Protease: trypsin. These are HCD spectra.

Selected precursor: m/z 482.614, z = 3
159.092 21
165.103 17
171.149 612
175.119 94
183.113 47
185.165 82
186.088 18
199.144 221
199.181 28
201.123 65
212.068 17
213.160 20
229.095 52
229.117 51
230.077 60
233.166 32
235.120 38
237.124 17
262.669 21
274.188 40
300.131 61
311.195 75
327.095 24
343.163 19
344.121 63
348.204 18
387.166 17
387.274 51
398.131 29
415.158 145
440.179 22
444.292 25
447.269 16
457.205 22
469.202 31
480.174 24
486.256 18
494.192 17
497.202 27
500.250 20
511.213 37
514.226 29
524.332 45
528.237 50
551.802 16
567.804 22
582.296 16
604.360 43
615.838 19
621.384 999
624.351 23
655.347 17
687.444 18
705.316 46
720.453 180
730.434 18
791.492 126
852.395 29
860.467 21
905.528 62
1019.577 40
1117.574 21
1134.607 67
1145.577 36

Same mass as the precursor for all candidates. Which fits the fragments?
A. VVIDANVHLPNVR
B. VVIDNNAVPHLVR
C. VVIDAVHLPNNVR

VVIDNNAVPHLVR, candidate B. Matched b and y ions stand at 7 for A, 16 for B and 7 for C.

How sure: very high
Annotation: y5 (621.38), a2 (171.15), b2 (199.14), y6 (720.45), int. DNNA (415.16), y7 (791.49), y1 (175.12), int. VI-CO (185.17), y5++ (311.20), y10 (1134.61), int. ID-CO (201.12), int. DNN (344.12), y8 (905.53), int. NNA (300.13), int. DN (230.08), int. NN (229.10), y3 (387.27), int. ID (229.12), y4 (524.33), y5-NH3 (604.36), y9 (1019.58), y2 (274.19), int. PH (235.12), y11++ (624.35), y10++ (567.80), int. IDNN (457.21), y10-NH3 (1117.57), y4++ (262.67), int. VI (213.16), y11-NH3++ (615.84), int. IDN (343.16), int. NA (186.09), int. PHL (348.20), b6 (655.35)